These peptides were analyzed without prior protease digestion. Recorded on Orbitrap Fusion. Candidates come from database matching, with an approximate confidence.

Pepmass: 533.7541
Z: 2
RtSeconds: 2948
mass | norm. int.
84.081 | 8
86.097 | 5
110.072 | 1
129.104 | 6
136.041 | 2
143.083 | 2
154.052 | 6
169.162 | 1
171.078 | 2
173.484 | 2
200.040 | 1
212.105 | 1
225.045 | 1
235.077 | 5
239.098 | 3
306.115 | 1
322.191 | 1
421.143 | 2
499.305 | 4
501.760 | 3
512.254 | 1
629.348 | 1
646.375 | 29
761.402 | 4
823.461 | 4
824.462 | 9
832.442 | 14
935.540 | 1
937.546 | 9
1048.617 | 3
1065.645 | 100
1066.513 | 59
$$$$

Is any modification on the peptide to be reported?
Yep: oxidation on M2.

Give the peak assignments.
322.191 = y2 | 646.375 = y5 | 761.402 = y6 | 832.442 = y7 | 235.077 = b2 | 306.115 = b3 | 421.143 = b4 | 629.348 = y5-17 | 171.078 = b2-64 | 501.760 = parent-64(2+) | 1066.513 = parent | 86.097 = Imm-L/I

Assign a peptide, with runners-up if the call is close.
  SM[+15.9949]ADPNIRF, 99%

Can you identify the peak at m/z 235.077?
The identity of the m/z 235.077 peak is b2: the first 2 residues (SM), charge 1+.

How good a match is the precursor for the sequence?
The computed m/z is 533.7529; the error is therefore +2.2 ppm.

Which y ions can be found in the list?
y2, y5, y6 and y7.